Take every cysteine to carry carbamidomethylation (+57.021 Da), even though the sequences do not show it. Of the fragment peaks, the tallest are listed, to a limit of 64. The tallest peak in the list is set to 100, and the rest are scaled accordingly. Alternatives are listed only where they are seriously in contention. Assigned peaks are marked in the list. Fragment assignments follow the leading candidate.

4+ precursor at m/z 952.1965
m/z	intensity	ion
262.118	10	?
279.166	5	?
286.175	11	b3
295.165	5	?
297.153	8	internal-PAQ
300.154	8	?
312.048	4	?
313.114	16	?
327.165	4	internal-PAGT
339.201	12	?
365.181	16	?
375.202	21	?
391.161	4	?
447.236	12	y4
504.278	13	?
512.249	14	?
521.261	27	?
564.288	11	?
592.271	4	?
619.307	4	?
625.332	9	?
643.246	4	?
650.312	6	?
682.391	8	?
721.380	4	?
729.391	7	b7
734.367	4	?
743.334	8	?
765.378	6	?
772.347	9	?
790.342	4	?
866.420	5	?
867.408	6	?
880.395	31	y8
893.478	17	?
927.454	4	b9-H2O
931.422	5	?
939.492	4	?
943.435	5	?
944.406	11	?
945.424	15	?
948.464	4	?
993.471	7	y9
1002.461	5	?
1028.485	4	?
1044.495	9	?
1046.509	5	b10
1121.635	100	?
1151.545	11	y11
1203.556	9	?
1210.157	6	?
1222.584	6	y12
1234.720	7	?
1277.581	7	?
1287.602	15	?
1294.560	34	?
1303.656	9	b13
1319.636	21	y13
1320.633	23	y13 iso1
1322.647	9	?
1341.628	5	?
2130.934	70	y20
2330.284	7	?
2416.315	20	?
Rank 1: LATPAQFSETVSAVCLPTVDDDFPAGTLCATTGWGK + a sodium ion in place of a proton (+21.982 Da) (site open)
Confidence: weak
Competing matches: none close

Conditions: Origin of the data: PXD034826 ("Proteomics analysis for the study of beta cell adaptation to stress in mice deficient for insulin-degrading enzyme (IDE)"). This one is from Mus musculus. Recorded for this sample: strain: NOD; material: pancreatic islets. Digestion protease: trypsin. Instrument used: timsTOF. These are deconvoluted peaks, so an ion of higher charge, the precursor included, can appear at its 1+ m/z.